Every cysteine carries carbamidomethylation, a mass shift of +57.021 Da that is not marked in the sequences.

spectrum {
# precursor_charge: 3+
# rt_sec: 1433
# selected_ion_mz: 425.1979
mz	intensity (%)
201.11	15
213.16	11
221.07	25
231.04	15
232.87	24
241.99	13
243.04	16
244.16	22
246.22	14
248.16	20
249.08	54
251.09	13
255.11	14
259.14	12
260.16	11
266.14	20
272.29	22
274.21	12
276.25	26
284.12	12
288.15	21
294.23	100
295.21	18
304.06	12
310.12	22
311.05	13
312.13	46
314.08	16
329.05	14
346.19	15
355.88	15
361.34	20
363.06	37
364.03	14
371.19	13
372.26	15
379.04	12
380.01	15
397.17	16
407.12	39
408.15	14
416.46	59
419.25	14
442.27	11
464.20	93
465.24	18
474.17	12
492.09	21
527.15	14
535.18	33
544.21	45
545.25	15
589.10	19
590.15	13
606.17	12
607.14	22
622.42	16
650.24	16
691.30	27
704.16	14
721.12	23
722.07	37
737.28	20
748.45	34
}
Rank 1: QHNEDDAGIFK [high]
Molecular formula: C54H80N16O20
Error: -1.3 ppm
Explained intensity: 27%
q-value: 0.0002
From protein: Protein phosphatase PrpC (prpC, O34779)
Location: 14-24
Measured neutral mass: 1272.572 Da
Order taken from the database: Q1-H2, E4-D5, F10-K11
Ion assignments: b2 (266.14) | y2 (294.23) | b3-NH3 (363.06) | b3 (380.01) | y3 (407.12) | y3 iso1 (408.15) | y4 (464.20) | y4 iso1 (465.24) | y5 (535.18) | y6 (650.24)

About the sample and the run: The origin of the sample is Bacillus subtilis subsp. subtilis NCIB 3610 = ATCC 6051 = DSM 10. Cleaved with trypsin. Tandem mass spectra were obtained by HCD. MS2 resolution: low (0.5 m/z tolerance).